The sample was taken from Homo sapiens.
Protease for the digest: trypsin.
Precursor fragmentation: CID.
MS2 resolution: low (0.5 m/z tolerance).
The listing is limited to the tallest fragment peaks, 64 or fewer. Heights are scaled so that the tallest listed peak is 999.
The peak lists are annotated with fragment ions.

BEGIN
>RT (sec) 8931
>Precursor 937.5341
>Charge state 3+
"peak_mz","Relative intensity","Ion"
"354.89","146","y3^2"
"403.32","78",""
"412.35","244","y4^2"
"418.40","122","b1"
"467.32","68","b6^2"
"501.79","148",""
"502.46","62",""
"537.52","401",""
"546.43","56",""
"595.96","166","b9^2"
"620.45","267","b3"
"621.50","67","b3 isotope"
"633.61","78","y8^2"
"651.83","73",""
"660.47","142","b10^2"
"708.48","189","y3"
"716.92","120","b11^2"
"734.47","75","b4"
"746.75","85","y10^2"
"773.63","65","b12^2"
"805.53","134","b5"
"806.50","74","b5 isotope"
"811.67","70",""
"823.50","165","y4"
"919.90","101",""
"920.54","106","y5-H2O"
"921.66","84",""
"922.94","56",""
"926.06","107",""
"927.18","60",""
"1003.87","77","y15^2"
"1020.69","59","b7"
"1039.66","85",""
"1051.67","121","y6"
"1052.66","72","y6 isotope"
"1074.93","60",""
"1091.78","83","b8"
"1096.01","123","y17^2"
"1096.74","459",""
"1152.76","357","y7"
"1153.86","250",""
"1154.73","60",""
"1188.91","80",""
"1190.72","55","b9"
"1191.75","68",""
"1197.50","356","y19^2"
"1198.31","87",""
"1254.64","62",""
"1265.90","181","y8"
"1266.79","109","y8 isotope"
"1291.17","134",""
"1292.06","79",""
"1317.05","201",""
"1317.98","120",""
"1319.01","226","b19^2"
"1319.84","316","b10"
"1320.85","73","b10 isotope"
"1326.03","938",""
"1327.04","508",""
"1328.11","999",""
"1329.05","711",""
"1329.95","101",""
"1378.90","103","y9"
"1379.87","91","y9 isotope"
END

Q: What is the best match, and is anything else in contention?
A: [TMTpro]-LSDNAQSAVEILLTIDDTK[TMTpro]R
Match confidence: 0.99
Alternatives: none

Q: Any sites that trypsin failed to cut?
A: Uncut after K19; total 1.

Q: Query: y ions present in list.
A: y3, y4, y6, y7, y8, y9, y10, y15, y17 and y19.

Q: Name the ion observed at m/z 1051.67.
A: m/z 1051.67 represents y6, namely the last 6 residues (IDDTKR), charge 1+.